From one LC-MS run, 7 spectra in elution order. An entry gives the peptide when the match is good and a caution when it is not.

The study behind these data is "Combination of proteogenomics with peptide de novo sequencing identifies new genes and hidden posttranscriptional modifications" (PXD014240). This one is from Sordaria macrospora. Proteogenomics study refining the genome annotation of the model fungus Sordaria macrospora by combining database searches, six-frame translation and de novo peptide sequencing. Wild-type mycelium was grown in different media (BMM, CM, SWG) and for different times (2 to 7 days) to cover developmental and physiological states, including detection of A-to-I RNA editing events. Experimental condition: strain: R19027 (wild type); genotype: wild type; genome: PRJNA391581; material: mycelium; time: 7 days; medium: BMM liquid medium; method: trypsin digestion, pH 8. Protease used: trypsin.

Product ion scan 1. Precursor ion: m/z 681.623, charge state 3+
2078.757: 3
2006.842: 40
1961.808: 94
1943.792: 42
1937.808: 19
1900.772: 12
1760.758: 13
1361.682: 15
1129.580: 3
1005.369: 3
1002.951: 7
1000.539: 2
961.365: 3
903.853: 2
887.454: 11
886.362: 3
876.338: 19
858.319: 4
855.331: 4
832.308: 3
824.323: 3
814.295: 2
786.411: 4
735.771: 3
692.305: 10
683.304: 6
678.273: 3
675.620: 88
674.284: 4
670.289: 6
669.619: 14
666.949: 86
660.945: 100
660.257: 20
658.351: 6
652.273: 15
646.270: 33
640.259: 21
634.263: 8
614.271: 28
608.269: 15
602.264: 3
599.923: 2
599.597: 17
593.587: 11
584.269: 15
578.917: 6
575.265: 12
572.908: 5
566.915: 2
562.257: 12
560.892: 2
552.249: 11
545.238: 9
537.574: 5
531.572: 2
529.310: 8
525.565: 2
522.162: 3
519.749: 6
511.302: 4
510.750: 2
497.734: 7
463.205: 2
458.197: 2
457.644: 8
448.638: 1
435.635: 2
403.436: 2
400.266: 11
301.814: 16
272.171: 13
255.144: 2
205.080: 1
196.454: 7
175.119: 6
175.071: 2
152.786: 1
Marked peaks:
175.12	y1
272.17	y2
400.27	y3
529.31	y4
658.35	y5
786.41	y6
887.45	y7
1000.54	y8
584.27	y9^2
692.31	y11^2
614.27	y15^3
545.24	b5
660.26	b6
876.34	b8
522.16	b9^2
255.14	y2-17
511.30	y4-18
575.27	y9-18^2
683.30	y11-18^2
1937.81	y16-18
858.32	b8-18
175.07	a2
675.62	p-18^3
458.20	internal DADR
First choice: SDADRDTDEITQEEKPR, carrying a calcium ion in place of two protons (+37.947 Da) at an undetermined site (probable)

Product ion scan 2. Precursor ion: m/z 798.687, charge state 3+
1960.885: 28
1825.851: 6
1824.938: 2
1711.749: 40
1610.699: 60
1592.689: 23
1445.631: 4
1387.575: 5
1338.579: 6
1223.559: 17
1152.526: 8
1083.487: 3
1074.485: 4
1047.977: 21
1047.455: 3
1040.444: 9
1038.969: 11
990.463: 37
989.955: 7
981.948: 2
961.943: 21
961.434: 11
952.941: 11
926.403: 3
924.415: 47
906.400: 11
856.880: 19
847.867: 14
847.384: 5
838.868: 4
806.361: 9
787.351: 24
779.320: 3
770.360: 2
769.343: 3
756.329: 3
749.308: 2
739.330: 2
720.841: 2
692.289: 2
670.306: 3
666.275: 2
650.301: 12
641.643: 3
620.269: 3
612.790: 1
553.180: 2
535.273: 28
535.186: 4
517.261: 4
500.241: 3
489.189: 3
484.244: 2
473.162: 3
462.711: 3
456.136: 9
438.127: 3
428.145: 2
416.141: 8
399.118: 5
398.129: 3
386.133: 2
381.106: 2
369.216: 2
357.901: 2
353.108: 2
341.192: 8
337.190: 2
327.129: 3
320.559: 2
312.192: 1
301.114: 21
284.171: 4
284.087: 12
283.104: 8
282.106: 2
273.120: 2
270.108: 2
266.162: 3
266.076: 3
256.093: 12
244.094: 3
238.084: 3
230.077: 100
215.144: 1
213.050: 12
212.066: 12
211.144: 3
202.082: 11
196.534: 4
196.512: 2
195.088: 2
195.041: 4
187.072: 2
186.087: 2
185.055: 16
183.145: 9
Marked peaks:
284.17	y2
341.19	y3
535.27	y5
650.30	y6
787.35	y7
924.42	y8
462.71	y8^2
1152.53	y10
1223.56	y11
1338.58	y12
1610.70	y15
1711.75	y16
961.43	y18^2
989.96	y19^2
230.08	b2
301.11	b3
416.14	b4
473.16	b5
266.16	y2-18
769.34	y7-18
906.40	y8-18
1592.69	y15-18
847.87	y16-17^2
952.94	y18-17^2
1960.89	y19-18
1038.97	y20-17^2
1074.49	y21-17^2
212.07	b2-18
213.05	b2-17
283.10	b3-18
284.09	b3-17
398.13	b4-18
399.12	b4-17
456.14	b5-17
553.18	b6-17
666.28	b7-17
202.08	a2
273.12	a3
186.09	internal NA
187.07	internal AN[Deamidated]
195.09	internal GH
211.14	internal PL
244.09	internal AN[Deamidated]G
270.11	internal N[Deamidated]GP
312.19	internal PLT
961.94	y18^2 isotope
First choice: DNAN[Deamidated]GPLTGNTDALDHHDGHGHK (secure)

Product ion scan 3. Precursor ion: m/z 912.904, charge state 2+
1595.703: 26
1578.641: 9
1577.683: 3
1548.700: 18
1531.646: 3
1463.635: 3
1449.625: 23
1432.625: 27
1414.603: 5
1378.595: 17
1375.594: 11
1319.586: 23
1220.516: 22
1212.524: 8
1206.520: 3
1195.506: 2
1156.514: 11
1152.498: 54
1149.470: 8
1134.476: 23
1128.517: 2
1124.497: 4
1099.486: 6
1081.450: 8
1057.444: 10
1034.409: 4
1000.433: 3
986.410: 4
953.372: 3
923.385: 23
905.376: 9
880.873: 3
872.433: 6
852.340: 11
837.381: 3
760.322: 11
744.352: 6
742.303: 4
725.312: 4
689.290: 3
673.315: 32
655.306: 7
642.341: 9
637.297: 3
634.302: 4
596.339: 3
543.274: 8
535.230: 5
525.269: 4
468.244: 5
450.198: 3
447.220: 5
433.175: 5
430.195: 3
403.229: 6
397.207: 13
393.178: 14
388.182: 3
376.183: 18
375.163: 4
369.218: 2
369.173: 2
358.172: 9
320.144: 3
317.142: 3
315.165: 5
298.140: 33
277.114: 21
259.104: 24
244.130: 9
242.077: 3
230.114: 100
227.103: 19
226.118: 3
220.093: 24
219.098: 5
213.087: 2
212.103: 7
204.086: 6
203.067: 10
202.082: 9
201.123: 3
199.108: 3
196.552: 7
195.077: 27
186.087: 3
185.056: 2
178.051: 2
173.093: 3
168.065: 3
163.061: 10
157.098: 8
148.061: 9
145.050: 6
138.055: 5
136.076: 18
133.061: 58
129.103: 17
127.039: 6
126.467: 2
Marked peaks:
133.06	y1
220.09	y2
277.11	y3
376.18	y4
447.22	y5
673.32	y7
744.35	y8
1375.59	y13
1432.63	y14
1595.70	y15
230.11	b2
393.18	b3
450.20	b4
953.37	b8
1081.45	b9
1152.50	b10
1378.60	b12
1449.63	b13
725.31	b13^2
1548.70	b14
202.08	y2-18
203.07	y2-17
259.10	y3-18
358.17	y4-18
430.20	y5-17
655.31	y7-18
1195.51	y12-17
1577.68	y15-18
212.10	b2-18
213.09	b2-17
375.16	b3-18
433.18	b4-17
1134.48	b10-18
1124.50	a10
129.10	internal VG-28
157.10	internal VG
199.11	internal PE-28
226.12	internal VGS-18
227.10	internal PE
244.13	internal VGS
298.14	internal APE
315.17	internal AVGS
397.21	internal PEAV
136.08	imm(Y)
First choice: TQYGYD[Dehydrated]ENKAPEAVGSN (favoured); TQYGYDE[Dehydrated]NKAPEAVGSN (outside chance)
Localization is not certain.

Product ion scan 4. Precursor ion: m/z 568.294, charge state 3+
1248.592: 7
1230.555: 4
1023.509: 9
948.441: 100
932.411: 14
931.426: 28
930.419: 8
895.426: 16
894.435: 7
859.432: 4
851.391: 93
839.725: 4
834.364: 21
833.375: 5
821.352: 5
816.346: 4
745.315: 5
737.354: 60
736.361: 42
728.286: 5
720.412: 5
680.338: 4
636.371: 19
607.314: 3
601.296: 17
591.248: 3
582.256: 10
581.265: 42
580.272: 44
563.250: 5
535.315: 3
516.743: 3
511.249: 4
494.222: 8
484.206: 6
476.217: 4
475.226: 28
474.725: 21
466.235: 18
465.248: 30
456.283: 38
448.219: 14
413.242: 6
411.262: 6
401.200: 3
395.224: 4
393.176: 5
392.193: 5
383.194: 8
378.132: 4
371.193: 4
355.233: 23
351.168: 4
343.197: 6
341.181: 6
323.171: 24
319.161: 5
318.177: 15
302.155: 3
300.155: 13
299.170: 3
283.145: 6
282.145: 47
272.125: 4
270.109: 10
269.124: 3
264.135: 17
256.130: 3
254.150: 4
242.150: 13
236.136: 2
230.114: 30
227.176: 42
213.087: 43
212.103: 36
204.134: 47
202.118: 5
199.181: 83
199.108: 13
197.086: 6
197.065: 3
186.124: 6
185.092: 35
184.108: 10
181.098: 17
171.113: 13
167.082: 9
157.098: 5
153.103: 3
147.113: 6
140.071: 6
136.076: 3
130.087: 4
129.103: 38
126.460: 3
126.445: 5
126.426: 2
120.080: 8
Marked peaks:
147.11	y1
204.13	y2
318.18	y3
465.25	y4
580.27	y5
736.36	y7
851.39	y8
948.44	y9
474.73	y9^2
227.18	b2
355.23	b3
456.28	b4
129.10	y1-18
130.09	y1-17
186.12	y2-18
448.22	y4-17
563.25	y5-17
833.38	y8-18
834.36	y8-17
1230.56	y12-17
636.37	b6-18
199.18	a2
157.10	internal GV
171.11	internal TP-28
181.10	internal TP-18
185.09	internal PN[Deamidated]-28
199.11	internal TP
202.12	internal QT-28
212.10	internal QT-18
213.09	internal PN[Deamidated]
230.11	internal QT
242.15	internal LQ
270.11	internal PN[Deamidated]G
272.13	internal N[Deamidated]GV
282.15	internal TPT-18
300.16	internal TPT
343.20	internal LQT
401.20	internal TPTT
476.22	internal VDFN
484.21	internal PN[Deamidated]GVD
120.08	imm(F)
First choice: ILQTPTTPN[Deamidated]GVDFNGK (favoured); ILQTPTTPNGVDFN[Deamidated]GK (outside chance)
Localization is not certain.

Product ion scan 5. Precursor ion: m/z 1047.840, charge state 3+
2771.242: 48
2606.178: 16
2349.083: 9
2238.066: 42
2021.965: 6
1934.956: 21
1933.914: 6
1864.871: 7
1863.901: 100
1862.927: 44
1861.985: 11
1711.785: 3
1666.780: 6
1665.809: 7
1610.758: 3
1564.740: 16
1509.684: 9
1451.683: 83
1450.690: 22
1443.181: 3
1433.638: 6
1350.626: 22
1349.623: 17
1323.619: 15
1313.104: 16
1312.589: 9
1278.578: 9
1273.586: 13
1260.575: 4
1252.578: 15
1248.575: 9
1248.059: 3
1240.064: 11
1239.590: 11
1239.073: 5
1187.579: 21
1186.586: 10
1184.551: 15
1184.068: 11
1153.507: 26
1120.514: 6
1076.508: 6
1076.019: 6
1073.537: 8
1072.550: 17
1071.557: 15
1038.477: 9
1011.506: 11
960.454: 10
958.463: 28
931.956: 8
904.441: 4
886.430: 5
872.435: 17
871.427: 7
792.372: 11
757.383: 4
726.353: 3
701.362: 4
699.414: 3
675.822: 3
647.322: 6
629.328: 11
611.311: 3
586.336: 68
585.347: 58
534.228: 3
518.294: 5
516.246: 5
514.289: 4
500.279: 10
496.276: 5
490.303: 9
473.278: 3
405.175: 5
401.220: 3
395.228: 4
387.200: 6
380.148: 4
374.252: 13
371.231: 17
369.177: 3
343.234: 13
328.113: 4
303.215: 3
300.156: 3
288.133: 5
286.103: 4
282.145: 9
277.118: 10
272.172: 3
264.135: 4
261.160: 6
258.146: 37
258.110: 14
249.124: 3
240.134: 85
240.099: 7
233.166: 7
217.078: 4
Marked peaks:
303.22	y2
374.25	y3
586.34	y5
701.36	y6
872.44	y8
1072.55	y10
1187.58	y11
1350.63	y12
675.82	y12^2
1451.68	y13
726.35	y13^2
1564.74	y14
1665.81	y15
1863.90	y17
1934.96	y18
2021.97	y19
1011.51	y19^2
1076.02	y20^2
2238.07	y21
1184.07	y22^2
1248.06	y23^2
1312.59	y24^2
2771.24	y25
258.15	b3
371.23	b4
518.29	b5
904.44	b8
1120.51	b10
1278.58	b12
1433.64	y13-18
2349.08	y22-18
1239.07	y23-18^2
1239.59	y23-17^2
2606.18	y24-18
240.13	b3-18
500.28	b5-18
629.33	b6-18
757.38	b7-18
886.43	b8-18
1260.58	b12-18
343.23	a4
490.30	a5
233.17	internal IF-28
240.10	internal EQ-18
249.12	internal FE-28
258.11	internal EQ
261.16	internal IF
277.12	internal FE
282.15	internal PTT-18
300.16	internal PTT
328.11	internal DPN[Deamidated]
380.15	internal TYD
405.18	internal FEQ
514.29	internal PTTIT
First choice: GTVIFEQESESAPTTITYDISGNDPN[Deamidated]AKR (probable)

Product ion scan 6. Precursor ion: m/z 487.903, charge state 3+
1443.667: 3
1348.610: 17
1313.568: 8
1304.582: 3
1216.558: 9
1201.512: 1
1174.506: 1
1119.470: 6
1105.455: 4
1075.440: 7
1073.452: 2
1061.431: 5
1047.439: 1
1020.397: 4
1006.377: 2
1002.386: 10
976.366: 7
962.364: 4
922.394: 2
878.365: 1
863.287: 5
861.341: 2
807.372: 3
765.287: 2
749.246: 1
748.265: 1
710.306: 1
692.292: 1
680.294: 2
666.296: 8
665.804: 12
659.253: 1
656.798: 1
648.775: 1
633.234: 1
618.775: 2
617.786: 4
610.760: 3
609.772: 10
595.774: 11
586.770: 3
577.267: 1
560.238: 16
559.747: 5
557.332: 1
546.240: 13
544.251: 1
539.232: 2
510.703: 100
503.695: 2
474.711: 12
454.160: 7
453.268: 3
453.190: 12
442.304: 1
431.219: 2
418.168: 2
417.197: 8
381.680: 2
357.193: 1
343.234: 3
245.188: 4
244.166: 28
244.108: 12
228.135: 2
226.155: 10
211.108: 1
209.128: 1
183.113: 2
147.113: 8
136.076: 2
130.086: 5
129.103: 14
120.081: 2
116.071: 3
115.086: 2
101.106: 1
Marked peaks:
147.11	y1
244.17	y2
343.23	y3
442.30	y4
557.33	y5
710.31	y6
544.25	y9^2
617.79	y10^2
1348.61	y11
228.14	b2
1020.40	b8
1119.47	b9
129.10	y1-18
130.09	y1-17
226.16	y2-18
692.29	y6-18
1216.56	y10-18
665.80	y11-18^2
666.30	y11-17^2
211.11	b2-17
357.19	b3-18
1002.39	b8-18
1201.51	b10-17
101.11	imm(K)
120.08	imm(F)
136.08	imm(Y)
First choice: INFTLYDDVVPK, carrying a calcium ion in place of two protons (+37.947 Da) at an undetermined site (probable)

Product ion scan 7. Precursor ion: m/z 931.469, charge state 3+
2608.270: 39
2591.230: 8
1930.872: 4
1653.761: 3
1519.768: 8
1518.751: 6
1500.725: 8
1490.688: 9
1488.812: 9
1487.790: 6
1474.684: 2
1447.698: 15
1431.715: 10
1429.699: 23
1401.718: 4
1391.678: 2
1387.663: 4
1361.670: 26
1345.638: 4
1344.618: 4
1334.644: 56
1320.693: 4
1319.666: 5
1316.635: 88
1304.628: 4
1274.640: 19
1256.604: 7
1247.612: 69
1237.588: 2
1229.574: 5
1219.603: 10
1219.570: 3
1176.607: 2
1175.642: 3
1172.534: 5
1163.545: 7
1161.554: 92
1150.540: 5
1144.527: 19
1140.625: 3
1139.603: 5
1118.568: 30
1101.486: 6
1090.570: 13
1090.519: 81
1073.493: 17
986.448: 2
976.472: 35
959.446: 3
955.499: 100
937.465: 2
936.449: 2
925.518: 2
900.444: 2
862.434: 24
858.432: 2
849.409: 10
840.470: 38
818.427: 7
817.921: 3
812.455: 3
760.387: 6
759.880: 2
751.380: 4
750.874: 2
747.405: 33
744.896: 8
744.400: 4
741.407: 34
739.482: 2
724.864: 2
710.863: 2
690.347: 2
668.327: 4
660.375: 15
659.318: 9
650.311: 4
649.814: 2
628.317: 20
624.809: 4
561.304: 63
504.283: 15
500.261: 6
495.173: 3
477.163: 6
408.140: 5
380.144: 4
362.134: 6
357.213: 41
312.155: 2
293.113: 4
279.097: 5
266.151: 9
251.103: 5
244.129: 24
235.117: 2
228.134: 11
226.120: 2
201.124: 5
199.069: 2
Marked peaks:
244.13	y2
357.21	y3
504.28	y4
561.30	y5
660.38	y6
747.41	y7
862.43	y8
976.47	y9
1090.52	y10
1161.55	y11
1274.64	y12
1361.67	y13
1490.69	y14
1653.76	y15
2608.27	y24
1304.63	y24^2
812.46	b8
925.52	b9
1139.60	b11
1431.72	b13
1518.75	b14
759.88	b14^2
226.12	y2-18
959.45	y9-17
1073.49	y10-17
1144.53	y11-17
1256.60	y12-18
1344.62	y13-17
1163.55	y21-17^2
1247.61	y23-17^2
2591.23	y24-17
1500.73	b14-18
750.87	b14-18^2
751.38	b14-17^2
900.44	b17-17^2
201.12	internal SL
235.12	internal PH
251.10	internal DY-28
266.15	internal APP
279.10	internal DY
293.11	internal YE
362.13	internal YES-18
380.14	internal YES
408.14	internal DYE
495.17	internal DYES
500.26	internal PPAPH
628.32	internal PPAPHQ
1519.77	b14 isotope
First choice: IAPPAPHQIVDYESLANNDSVGFLN[Ammonia-loss]K (favoured)